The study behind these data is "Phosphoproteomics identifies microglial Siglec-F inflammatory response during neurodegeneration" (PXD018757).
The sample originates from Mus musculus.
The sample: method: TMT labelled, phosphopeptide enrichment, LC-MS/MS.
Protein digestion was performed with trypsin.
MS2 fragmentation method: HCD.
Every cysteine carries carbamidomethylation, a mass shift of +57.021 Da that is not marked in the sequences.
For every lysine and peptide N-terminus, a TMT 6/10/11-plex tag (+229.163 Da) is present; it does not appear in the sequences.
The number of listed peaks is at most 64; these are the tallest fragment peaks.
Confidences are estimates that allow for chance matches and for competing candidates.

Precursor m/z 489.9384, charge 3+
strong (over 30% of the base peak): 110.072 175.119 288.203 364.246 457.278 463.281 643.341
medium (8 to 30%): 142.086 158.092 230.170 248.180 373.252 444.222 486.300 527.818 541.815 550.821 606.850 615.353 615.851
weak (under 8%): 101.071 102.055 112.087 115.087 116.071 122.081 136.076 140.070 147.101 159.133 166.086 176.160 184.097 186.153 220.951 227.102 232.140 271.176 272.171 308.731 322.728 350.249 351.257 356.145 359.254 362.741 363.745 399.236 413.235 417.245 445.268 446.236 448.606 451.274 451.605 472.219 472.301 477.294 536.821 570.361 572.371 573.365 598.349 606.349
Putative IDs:
- GKT[+79.9663]PEEIR (confident, 99%)
Mods: phosphorylation on T3
Monoisotopic mass: 1466.7900 Da
Cleavages seen: 5 of 7
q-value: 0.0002
Protein: S-phase kinase-associated protein 1 (Skp1, Q9WTX5)
Taxon: Mus musculus
Precursor neutral mass: 1466.793 Da
What each peak is: parent-H3PO4+++ = 457.278; b(3)-H3PO4++ = 364.246; y(1) = 175.119; y(2) = 288.203; y(5) = 643.341; tag ion = 230.170; b(6)-H3PO4++ = 541.815; y(1)-NH3 = 158.092; imm. R-NH3 = 112.087; b(5)-H3PO4++ = 477.294; y(3) = 417.245; y(3)-H2O = 399.236; internal-PEE = 356.145; imm. E = 102.055; y(2)-NH3 = 271.176; b(2)++ = 322.728; b(3)++ = 413.235